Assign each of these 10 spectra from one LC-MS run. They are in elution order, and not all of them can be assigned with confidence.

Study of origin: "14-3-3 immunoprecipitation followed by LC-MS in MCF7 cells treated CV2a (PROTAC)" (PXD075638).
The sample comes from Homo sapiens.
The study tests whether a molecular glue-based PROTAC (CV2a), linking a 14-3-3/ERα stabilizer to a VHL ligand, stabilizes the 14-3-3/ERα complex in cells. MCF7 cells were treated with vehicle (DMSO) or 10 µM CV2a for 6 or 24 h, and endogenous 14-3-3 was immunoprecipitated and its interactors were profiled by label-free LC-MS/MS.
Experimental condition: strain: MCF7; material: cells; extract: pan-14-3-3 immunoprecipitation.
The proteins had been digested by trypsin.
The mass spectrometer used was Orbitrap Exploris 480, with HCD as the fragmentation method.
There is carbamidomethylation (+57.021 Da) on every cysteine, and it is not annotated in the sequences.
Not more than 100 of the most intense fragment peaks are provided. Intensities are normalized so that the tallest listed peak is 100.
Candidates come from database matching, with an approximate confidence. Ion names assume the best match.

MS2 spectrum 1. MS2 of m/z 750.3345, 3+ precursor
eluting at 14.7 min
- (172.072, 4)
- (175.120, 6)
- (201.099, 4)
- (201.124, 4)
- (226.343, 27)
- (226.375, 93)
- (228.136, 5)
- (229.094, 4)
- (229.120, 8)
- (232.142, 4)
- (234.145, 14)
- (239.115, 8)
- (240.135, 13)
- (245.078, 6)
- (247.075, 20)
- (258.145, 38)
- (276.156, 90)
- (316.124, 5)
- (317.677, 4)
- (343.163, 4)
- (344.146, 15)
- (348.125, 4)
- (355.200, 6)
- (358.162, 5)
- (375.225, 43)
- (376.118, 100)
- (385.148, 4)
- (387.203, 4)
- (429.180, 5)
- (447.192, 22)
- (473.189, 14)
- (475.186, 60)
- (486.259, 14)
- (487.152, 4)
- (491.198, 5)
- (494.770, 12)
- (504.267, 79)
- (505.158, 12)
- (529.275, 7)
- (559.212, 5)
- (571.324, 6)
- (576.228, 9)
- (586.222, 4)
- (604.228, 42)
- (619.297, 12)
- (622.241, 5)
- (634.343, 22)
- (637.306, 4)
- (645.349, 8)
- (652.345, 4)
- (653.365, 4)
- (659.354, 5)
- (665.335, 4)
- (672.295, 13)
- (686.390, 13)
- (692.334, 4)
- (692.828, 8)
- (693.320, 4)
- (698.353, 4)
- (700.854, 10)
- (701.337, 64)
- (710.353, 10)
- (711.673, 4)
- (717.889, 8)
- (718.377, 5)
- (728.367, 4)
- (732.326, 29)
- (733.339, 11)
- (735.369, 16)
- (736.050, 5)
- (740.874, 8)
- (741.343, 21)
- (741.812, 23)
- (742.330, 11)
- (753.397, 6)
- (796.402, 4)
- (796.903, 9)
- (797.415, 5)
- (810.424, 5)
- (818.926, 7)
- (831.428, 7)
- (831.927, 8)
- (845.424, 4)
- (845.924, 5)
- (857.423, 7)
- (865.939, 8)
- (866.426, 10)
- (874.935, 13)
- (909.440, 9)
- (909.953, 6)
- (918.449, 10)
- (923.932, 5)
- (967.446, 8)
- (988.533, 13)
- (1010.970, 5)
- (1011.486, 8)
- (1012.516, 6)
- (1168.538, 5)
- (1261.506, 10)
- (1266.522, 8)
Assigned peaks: 175.120 -> y1 +R, 634.343 -> y5, 317.677 -> y5 2+, 988.533 -> y8 +PEK, 494.770 -> y8 2+, 645.349 -> y11 2+ +LST, 753.397 -> y13 2+ +SE, 796.903 -> y14 2+ +S, 923.932 -> y16 2+ +SS[Phospho], 967.446 -> y17 2+ +S, 1010.970 -> y18 2+ +S, 172.072 -> b3 +GGG, 229.094 -> b4 +G, 316.124 -> b5 +S, 486.259 -> y8-NH3 2+, 700.854 -> y12-H2O 2+, 831.428 -> y15-H3PO4 2+, 874.935 -> y16-H3PO4 2+, 918.449 -> y17-H3PO4 2+, 385.148 -> b6-H2O, 559.212 -> b8-H3PO4, 201.099 -> a4, 831.927 -> y15-H3PO4 2+ iso1
Call: GGGGSSSS[Phospho]SSELSTPEKPPHQR
Estimated confidence: 0.70
Runners-up: GGGGSSS[Phospho]SSSELSTPEKPPHQR (0.15)
These differ only in where the modification sits.

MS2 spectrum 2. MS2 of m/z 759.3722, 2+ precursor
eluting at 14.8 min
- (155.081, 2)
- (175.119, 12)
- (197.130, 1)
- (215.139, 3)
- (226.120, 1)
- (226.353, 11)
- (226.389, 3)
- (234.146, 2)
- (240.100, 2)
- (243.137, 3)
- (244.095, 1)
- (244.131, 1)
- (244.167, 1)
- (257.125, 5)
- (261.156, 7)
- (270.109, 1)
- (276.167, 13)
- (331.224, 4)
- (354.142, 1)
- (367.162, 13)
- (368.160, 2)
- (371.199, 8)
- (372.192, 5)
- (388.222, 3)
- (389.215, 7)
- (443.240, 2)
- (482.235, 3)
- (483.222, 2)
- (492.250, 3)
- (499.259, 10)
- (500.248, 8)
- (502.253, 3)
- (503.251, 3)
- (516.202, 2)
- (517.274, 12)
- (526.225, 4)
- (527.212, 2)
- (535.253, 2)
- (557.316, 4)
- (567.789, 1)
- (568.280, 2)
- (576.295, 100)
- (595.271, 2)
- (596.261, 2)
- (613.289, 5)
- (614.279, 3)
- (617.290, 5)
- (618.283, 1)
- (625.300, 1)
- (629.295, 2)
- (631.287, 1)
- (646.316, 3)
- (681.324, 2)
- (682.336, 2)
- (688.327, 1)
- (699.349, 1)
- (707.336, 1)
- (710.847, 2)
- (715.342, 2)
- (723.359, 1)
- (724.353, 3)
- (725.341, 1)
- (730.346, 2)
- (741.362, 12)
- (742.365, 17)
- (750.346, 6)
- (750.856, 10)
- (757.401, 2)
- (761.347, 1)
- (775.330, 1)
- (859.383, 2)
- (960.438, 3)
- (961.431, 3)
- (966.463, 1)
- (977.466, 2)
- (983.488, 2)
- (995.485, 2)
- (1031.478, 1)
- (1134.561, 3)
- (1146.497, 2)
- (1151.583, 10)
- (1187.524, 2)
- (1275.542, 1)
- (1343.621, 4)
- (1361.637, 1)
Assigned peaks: 175.119 -> y1 +R, 331.224 -> y2 +R, 557.316 -> y4 +PE, 757.401 -> y6 +AE, 983.488 -> y8 +PE, 492.250 -> y8 2+, 1151.583 -> y10 +PA, 576.295 -> y10 2+, 682.336 -> y12 2+ +PD, 710.847 -> y13 2+ +G, 155.081 -> b2 +PG, 367.162 -> b4 +PD, 535.253 -> b6 +PA, 761.347 -> b8 +PE, 961.431 -> b10 +AE, 1187.524 -> b12 +PE, 1343.621 -> b13 +R, 443.240 -> y3-NH3, 966.463 -> y8-NH3, 1134.561 -> y10-NH3, 625.300 -> y11-NH3 2+, 750.856 -> p-NH3 2+, 270.109 -> internal GPD, 595.271 -> internal PAPEAE
Call: PGPDPAPEAEPERR
Estimated confidence: 0.99
Runners-up: none

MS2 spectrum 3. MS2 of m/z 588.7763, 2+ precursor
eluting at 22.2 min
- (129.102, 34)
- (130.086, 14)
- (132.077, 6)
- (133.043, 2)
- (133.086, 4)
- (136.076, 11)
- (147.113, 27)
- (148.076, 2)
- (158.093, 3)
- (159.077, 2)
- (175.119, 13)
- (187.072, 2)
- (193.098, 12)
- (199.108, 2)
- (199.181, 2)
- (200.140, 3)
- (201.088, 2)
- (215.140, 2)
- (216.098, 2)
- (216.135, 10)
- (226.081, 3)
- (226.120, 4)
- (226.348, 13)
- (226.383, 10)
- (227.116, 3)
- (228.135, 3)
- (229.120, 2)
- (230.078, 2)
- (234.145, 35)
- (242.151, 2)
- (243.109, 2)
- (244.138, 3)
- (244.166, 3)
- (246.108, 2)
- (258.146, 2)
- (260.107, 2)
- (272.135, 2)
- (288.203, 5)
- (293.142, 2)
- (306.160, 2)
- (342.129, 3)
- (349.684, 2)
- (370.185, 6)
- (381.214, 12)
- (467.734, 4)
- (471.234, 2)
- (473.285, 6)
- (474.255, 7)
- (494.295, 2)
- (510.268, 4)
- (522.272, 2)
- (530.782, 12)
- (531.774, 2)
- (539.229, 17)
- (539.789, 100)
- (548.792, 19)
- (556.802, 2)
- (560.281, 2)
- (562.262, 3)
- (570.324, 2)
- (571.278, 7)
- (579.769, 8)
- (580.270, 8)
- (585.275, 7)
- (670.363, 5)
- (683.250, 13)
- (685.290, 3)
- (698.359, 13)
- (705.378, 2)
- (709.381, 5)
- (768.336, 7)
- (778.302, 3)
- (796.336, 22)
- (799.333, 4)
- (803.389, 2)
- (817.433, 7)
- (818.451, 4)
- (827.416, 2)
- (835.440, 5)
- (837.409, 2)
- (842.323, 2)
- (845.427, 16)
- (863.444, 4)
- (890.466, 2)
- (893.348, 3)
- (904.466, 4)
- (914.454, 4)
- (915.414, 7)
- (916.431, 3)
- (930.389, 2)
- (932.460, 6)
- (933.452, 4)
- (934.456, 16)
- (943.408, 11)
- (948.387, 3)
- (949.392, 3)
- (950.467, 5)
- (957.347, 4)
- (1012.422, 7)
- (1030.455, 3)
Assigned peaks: 147.113 -> y1 +K, 234.145 -> y2 +S, 381.214 -> y3 +F, 494.295 -> y4 +L, 709.381 -> y6 +TN, 244.138 -> b2 +SR, 683.250 -> b6, 342.129 -> b6 2+, 796.336 -> b7 +L, 943.408 -> b8 +F, 129.102 -> y1-H2O, 130.086 -> y1-NH3, 216.135 -> y2-H2O, 835.440 -> y8-H3PO4, 227.116 -> b2-NH3, 370.185 -> b4-H3PO4, 471.234 -> b5-H3PO4, 585.275 -> b6-H3PO4, 293.142 -> b6-H3PO4 2+, 698.359 -> b7-H3PO4, 349.684 -> b7-H3PO4 2+, 845.427 -> b8-H3PO4, 932.460 -> b9-H3PO4, 1012.422 -> b9-H2O, 768.336 -> a7, 915.414 -> a8, 539.789 -> p-H3PO4 2+, 579.769 -> p-H2O 2+, 580.270 -> p-NH3 2+, 200.140 -> internal NL-CO, 216.098 -> internal TN, 228.135 -> internal NL
Call: SRGS[Phospho]TNLFSK
Estimated confidence: 0.95
Runners-up: none

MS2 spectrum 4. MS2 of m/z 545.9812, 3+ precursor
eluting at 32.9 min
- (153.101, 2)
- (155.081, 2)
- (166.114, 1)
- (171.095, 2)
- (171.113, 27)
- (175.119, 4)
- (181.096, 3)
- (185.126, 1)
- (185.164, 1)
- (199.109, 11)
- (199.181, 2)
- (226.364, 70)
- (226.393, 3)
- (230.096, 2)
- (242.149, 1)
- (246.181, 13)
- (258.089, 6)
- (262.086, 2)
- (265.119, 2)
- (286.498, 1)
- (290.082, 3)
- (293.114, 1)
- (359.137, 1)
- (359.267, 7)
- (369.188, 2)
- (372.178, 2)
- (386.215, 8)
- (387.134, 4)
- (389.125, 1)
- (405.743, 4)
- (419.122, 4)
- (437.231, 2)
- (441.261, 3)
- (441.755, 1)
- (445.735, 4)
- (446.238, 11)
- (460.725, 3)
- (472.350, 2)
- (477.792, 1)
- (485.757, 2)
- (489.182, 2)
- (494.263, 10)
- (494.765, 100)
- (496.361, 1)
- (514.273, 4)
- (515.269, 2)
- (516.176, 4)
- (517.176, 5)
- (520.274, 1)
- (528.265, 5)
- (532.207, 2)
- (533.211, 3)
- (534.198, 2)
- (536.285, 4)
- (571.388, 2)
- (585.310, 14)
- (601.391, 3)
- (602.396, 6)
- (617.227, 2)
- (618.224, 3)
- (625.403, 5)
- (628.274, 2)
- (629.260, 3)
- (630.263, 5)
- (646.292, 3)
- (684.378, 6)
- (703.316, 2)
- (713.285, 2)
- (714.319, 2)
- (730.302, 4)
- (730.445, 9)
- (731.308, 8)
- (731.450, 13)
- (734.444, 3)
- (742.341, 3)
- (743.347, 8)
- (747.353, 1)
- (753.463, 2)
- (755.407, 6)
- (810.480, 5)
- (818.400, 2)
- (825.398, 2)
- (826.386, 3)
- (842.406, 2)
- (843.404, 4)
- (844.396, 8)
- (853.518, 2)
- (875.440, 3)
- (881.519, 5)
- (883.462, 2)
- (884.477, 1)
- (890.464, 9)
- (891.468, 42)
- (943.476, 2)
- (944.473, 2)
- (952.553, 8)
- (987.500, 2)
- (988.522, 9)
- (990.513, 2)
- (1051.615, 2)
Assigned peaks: 175.119 -> y1 +R, 386.215 -> y3 +PN, 514.273 -> y4 +Q, 585.310 -> y5 +A, 684.378 -> y6 +V, 755.407 -> y7 +A, 883.462 -> y9 +GA, 496.361 -> b4, 625.403 -> b5 +E, 753.463 -> b6 +Q, 810.480 -> b7 +G, 405.743 -> b7 2+, 881.519 -> b8 +A, 441.261 -> b8 2+, 952.553 -> b9 +A, 1051.615 -> b10 +V, 369.188 -> y3-NH3, 853.518 -> a8
Call: RLLLEQGAAVAQPNR
Estimated confidence: 0.90
Runners-up: none

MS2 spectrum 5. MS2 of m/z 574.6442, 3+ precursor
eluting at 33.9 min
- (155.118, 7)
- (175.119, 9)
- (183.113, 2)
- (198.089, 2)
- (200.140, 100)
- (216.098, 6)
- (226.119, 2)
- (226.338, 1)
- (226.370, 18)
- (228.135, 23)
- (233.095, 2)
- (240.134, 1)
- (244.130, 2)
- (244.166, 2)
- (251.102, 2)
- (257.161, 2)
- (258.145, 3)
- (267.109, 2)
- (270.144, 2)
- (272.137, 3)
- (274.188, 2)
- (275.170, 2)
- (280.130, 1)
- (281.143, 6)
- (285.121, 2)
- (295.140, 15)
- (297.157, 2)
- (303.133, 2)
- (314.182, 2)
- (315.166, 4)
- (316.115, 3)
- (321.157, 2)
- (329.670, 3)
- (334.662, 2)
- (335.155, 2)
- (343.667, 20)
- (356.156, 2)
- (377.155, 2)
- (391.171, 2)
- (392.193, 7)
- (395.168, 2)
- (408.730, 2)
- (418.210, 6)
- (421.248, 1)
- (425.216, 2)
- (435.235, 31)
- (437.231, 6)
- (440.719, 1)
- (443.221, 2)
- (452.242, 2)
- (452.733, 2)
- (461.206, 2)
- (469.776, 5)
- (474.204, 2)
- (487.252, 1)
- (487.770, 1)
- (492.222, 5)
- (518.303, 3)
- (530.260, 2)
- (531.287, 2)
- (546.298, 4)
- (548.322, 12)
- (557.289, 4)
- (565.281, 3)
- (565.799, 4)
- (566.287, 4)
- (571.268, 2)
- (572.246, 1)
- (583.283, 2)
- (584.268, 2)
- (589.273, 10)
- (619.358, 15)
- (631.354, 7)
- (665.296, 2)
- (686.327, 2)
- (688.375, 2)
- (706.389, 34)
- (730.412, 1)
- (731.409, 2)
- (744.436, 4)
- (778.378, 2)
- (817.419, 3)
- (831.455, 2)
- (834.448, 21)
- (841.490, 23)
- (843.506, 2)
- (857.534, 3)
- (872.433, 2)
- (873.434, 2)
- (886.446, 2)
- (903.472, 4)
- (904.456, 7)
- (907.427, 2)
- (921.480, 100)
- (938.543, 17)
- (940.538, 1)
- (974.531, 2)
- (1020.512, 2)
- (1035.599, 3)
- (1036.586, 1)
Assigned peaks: 175.119 -> y1 +R, 631.354 -> y7, 744.436 -> y8 +L, 841.490 -> y9 +P, 421.248 -> y9 2+, 938.543 -> y10 +P, 469.776 -> y10 2+, 1035.599 -> y11 +P, 518.303 -> y11 2+, 267.109 -> b2 +EH, 395.168 -> b3 +Q, 198.089 -> b3 2+, 492.222 -> b4 +P, 589.273 -> b5 +P, 295.140 -> b5 2+, 686.327 -> b6 +P, 343.667 -> b6 2+, 392.193 -> b7 2+ +P, 440.719 -> b8 2+ +P, 377.155 -> b3-H2O, 571.268 -> b5-H2O, 572.246 -> b5-NH3, 334.662 -> b6-H2O 2+, 335.155 -> b6-NH3 2+, 216.098 -> internal GGT, 228.135 -> internal LGG
Call: EHQPPPPPPLGGTLGAR at M+1
Estimated confidence: 0.99
Runners-up: none

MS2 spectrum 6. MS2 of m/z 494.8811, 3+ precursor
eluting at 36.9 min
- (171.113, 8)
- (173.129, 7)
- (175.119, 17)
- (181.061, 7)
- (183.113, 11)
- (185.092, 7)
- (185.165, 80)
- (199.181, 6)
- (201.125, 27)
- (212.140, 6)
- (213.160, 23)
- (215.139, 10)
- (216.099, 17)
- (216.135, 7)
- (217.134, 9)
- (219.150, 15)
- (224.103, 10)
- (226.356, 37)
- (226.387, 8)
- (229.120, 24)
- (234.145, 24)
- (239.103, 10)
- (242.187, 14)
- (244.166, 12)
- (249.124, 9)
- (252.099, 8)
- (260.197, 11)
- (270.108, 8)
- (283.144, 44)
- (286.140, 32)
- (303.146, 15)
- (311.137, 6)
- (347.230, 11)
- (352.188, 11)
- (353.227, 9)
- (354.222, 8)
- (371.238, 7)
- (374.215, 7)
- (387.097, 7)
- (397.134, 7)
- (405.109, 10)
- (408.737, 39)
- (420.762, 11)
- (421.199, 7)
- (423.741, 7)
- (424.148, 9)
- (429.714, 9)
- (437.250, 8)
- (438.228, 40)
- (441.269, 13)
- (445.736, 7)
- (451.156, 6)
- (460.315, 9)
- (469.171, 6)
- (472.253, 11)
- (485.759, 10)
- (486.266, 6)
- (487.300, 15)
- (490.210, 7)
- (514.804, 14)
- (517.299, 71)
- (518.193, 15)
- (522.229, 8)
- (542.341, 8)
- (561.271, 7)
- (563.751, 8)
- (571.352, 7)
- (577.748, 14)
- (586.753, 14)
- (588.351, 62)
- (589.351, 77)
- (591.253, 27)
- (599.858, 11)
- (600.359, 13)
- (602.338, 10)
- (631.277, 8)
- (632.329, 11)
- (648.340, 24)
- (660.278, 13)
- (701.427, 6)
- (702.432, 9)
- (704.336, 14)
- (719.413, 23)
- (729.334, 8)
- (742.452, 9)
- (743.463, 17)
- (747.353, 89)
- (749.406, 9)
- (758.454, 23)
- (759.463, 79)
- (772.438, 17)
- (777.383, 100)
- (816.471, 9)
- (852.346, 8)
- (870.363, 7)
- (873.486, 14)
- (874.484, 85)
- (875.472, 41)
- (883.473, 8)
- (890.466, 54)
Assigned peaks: 303.146 -> y2 +HF, 224.103 -> y4 2+ +GS, 591.253 -> y6 +GS, 704.336 -> y7 +L, 421.199 -> y8 2+ +H, 522.229 -> y10 2+ +SD, 586.753 -> y11 2+ +E, 660.278 -> y12 2+ +F, 311.137 -> b2 +YF, 577.748 -> y11-H2O 2+, 283.144 -> a2
Call: YFESDHLGSGSHF
Estimated confidence: 0.90
Runners-up: none

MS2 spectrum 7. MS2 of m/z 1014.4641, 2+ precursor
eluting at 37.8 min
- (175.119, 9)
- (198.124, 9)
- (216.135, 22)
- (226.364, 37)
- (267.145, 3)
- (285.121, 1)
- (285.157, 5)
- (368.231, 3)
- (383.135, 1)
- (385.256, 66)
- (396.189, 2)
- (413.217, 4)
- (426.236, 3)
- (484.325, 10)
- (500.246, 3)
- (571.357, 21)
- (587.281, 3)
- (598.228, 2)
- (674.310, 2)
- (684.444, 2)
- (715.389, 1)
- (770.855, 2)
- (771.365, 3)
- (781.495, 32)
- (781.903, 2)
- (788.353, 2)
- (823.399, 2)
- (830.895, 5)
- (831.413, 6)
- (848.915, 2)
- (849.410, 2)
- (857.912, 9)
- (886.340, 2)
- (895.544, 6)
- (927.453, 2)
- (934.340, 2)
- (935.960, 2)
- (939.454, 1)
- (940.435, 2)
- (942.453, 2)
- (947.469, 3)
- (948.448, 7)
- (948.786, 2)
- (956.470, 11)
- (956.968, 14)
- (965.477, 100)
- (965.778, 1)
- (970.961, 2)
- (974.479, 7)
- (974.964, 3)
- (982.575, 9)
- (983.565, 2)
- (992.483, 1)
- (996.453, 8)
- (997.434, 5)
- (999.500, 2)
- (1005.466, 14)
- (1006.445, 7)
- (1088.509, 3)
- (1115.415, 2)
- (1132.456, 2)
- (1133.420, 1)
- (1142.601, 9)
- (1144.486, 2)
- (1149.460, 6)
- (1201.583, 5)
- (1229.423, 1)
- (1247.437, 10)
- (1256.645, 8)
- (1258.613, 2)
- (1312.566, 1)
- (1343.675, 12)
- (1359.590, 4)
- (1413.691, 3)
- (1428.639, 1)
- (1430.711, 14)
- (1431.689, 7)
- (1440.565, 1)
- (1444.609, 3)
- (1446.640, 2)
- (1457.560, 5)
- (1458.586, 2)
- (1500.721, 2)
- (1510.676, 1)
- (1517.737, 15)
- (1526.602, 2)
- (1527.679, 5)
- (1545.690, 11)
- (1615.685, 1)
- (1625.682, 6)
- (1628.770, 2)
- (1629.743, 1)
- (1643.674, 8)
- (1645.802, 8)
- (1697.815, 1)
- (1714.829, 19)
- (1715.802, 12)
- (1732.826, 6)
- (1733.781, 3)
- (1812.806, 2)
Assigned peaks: no assignments
Call: no confident match

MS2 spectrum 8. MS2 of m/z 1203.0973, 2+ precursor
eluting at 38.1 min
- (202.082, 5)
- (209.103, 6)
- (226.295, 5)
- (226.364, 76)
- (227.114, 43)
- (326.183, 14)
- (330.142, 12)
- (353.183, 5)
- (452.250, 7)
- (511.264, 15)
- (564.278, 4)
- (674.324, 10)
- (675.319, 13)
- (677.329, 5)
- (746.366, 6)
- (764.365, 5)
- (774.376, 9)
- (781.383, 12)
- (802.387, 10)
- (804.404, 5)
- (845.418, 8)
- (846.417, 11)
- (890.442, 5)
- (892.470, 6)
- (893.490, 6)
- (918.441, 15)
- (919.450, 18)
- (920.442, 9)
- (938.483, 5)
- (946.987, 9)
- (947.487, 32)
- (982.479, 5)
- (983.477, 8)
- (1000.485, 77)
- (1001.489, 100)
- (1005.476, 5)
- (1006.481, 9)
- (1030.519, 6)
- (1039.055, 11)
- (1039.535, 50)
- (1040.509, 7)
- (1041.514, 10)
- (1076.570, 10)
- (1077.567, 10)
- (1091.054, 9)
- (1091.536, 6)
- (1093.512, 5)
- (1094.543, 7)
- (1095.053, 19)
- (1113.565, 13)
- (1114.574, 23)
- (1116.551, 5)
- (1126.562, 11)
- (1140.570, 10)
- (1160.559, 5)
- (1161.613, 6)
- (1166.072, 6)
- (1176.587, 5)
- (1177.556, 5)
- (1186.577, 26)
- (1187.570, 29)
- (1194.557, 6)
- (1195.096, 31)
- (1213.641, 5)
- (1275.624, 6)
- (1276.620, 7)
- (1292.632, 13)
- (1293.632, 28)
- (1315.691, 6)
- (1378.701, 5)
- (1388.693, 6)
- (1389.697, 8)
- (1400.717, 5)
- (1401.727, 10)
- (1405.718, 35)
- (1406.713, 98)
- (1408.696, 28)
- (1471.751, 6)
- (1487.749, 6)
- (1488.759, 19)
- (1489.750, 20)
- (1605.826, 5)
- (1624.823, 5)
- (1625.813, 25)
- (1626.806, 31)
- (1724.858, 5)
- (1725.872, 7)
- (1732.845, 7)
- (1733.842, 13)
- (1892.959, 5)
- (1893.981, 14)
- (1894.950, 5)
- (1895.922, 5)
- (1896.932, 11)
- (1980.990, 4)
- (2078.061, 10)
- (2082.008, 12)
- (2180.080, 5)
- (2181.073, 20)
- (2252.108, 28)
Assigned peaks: 227.114 -> y2 +AH, 326.183 -> y3 +V, 511.264 -> y5 +GQ, 674.324 -> y6 +Y, 802.387 -> y8 +GA, 1000.485 -> y10 +PT, 1113.565 -> y11 +I, 1400.717 -> y14 +STV, 1487.749 -> y15 +S, 1624.823 -> y16 +H, 202.082 -> b2 +SN, 330.142 -> b3 +Q, 781.383 -> b8, 918.441 -> b9 +H, 1005.476 -> b10 +S, 1292.632 -> b13 +STV, 1405.718 -> b14 +I, 1894.950 -> b19, 1040.509 -> b21 2+ +GQ, 209.103 -> y2-H2O, 982.479 -> y10-H2O, 804.404 -> y16-NH3 2+, 764.365 -> b8-NH3, 1388.693 -> b14-NH3, 1116.551 -> b23-H2O 2+, 353.183 -> internal PSPA, 452.250 -> internal PSPAV, 919.450 -> b9 iso1, 1389.697 -> b14-NH3 iso1
Call: SNQPSPAVHSSTVIPTGAYGQVAH
Estimated confidence: 0.99
Runners-up: none

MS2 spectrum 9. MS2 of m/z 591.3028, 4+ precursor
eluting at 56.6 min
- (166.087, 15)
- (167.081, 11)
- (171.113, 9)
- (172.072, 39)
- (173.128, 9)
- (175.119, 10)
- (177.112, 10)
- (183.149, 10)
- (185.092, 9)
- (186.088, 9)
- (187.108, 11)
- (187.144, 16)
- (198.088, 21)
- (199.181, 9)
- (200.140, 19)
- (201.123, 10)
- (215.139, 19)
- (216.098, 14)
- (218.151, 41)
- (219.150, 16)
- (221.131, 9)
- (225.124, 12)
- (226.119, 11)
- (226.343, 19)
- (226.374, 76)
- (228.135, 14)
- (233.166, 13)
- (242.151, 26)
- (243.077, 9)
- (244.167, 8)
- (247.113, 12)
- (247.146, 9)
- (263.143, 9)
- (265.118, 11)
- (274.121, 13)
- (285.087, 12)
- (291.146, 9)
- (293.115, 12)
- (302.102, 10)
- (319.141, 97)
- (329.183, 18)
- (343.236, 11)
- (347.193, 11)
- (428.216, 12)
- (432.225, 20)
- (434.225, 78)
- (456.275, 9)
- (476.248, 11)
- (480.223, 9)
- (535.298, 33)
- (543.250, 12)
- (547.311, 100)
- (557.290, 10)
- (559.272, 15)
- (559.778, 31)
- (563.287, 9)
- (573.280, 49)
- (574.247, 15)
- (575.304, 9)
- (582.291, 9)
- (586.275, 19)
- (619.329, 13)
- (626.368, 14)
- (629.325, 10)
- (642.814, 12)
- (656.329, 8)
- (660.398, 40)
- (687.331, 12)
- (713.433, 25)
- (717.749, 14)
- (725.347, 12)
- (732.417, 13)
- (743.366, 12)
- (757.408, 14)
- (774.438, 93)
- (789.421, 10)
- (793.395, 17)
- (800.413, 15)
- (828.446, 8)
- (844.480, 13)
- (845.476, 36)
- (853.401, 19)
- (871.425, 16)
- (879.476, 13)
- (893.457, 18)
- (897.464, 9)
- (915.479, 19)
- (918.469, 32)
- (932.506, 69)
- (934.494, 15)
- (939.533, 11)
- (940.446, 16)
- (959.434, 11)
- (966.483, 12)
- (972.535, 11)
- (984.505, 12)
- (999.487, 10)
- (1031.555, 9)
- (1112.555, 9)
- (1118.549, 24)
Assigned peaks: no assignments
Call: no reliable match

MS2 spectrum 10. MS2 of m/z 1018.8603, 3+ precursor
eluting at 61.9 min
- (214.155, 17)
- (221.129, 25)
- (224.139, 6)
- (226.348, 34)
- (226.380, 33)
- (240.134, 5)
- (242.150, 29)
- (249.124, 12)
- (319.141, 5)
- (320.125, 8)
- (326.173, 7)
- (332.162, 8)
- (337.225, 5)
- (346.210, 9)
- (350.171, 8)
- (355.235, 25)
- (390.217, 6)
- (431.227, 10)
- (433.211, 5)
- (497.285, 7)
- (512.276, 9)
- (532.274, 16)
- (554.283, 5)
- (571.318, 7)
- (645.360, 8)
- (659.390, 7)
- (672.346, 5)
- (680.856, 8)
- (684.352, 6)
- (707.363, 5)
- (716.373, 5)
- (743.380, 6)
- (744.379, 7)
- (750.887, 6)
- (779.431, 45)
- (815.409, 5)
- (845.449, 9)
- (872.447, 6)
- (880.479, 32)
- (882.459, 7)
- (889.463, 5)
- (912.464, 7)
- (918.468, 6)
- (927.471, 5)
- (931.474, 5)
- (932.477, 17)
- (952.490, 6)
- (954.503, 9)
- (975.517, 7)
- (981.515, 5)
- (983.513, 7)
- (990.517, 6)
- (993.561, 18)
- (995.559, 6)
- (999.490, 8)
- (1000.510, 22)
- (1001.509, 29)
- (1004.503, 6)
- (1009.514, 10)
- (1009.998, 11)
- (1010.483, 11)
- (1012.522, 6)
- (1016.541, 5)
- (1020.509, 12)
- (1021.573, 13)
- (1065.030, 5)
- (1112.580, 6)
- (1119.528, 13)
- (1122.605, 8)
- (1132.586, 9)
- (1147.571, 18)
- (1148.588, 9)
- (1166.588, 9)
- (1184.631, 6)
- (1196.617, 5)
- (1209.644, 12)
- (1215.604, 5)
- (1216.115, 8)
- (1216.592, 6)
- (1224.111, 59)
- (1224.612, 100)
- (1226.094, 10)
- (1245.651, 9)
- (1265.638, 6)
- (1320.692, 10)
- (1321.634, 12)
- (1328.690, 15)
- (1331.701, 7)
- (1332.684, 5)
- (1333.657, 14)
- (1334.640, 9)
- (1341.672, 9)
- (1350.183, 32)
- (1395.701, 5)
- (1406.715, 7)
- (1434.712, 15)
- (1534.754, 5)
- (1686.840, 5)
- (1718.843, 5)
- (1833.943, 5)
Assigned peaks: 659.390 -> y6, 845.449 -> y8 +GE, 932.477 -> y9 +S, 1147.571 -> y11 +QS, 1333.657 -> y12 +W, 1434.712 -> y13 +T, 1718.843 -> y16 +GQV, 1065.030 -> y20 2+, 1350.183 -> y26 2+, 1406.715 -> y27 2+ +L, 242.150 -> b2 +QL, 355.235 -> b3 +L, 571.318 -> y5-NH3, 1001.509 -> y10-H2O, 1341.672 -> y26-NH3 2+, 224.139 -> b2-H2O, 337.225 -> b3-H2O, 1132.586 -> b11-NH3, 1009.514 -> b19-NH3 2+, 1224.612 -> b24-H2O 2+, 214.155 -> a2, 1012.522 -> p-H2O 3+
Call: QLLPLSSSVHSSVGQVTWQSSGEASNLVR at M+1
Estimated confidence: 0.90
Runners-up: none